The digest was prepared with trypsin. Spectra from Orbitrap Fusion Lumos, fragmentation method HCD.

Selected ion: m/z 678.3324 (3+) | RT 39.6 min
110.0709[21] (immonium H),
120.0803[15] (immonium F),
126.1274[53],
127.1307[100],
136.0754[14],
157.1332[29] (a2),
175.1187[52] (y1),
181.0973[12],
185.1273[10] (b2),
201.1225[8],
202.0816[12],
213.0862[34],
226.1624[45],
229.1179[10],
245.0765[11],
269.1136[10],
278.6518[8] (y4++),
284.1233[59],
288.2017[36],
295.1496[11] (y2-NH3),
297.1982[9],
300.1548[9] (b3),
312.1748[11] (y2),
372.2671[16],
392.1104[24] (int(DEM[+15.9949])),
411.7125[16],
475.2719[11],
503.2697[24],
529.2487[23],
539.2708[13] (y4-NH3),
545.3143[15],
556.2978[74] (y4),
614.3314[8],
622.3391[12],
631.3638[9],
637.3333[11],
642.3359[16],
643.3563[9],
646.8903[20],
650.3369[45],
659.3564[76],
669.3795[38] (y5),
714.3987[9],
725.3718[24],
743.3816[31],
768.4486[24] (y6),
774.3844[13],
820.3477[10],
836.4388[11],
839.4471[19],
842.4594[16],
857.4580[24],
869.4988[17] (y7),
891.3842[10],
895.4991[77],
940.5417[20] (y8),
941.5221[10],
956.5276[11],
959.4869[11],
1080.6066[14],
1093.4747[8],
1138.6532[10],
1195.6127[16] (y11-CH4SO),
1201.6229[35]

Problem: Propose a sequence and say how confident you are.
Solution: ALDEM[+15.9949]VVDGM[+15.9949]ATVLPFHR
Probability correct: 99%